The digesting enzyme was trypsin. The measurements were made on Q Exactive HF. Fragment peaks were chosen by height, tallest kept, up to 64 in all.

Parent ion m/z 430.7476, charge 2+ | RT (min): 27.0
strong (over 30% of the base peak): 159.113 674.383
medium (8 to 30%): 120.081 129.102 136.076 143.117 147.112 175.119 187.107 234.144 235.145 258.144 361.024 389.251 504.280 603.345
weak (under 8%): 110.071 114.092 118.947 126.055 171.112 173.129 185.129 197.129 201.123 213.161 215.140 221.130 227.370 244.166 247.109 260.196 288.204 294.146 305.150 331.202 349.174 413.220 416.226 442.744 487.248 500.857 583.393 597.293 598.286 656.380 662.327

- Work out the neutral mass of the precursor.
  Using (m/z − 1.00728) × 2, the mass is 859.481 Da.

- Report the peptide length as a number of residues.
  It has 8 residues.

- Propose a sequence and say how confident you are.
  SVAVDTLR
Match probability: 90%
Other possibilities: n/a

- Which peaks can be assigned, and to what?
  143.117,internal VA-CO
159.113,a2
171.112,internal VA
175.119,y1
187.107,b2
197.129,internal TL-H2O
215.140,internal TL
258.144,b3
288.204,y2
389.251,y3
487.248,y4-NH3
504.280,y4
603.345,y5
656.380,y6-H2O
674.383,y6

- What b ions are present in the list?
  b2 and b3.

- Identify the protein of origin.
  E3 ubiquitin-protein ligase RNFT2 (RNFT2, Q96EX2), residues 423 to 430.